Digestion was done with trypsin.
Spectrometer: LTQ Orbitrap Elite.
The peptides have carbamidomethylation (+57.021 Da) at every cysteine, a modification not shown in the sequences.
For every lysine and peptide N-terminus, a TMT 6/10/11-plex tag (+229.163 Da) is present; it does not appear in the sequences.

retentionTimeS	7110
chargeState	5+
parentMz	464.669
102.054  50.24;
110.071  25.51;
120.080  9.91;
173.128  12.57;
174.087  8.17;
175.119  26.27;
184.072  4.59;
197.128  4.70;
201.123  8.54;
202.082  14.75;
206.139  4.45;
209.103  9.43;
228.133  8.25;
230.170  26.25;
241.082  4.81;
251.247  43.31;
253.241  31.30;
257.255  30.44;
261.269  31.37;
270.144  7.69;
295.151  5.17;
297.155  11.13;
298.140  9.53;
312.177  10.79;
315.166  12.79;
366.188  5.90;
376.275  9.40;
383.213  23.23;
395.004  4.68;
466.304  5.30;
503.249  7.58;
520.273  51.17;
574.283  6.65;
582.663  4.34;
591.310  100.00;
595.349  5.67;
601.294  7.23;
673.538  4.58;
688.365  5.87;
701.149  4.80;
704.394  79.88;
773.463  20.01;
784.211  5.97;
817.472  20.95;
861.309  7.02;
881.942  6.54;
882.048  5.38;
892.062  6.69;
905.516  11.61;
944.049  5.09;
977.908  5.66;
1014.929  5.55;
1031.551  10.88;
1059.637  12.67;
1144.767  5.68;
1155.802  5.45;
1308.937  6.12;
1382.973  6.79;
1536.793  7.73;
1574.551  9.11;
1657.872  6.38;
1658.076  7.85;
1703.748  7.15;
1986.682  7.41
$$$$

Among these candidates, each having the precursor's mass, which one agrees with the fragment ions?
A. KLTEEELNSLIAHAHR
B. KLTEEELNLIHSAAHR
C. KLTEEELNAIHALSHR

Which one? A, KLTEEELNSLIAHAHR. The b and y ions that match come to 8 for A, 4 for B and 3 for C.

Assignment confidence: 0.99
Matched peaks: 175.119 y1, 312.177 y2, 383.213 y3, 520.273 y4, 591.310 y5, 704.394 y6, 817.472 y7, 1059.637 b5, 295.151 y2-NH3, 366.188 y3-NH3, 503.249 y4-NH3, 574.283 y5-NH3, 173.128 internal-SL-CO, 174.087 internal-NS-CO, 184.072 internal-NS-H2O, 201.123 internal-SL, 202.082 internal-NS, 209.103 internal-AH, 228.133 internal-LN, 297.155 internal-LNS-H2O, 315.166 internal-LNS, 102.054 immonium E, 110.071 immonium H, 230.170 tag ion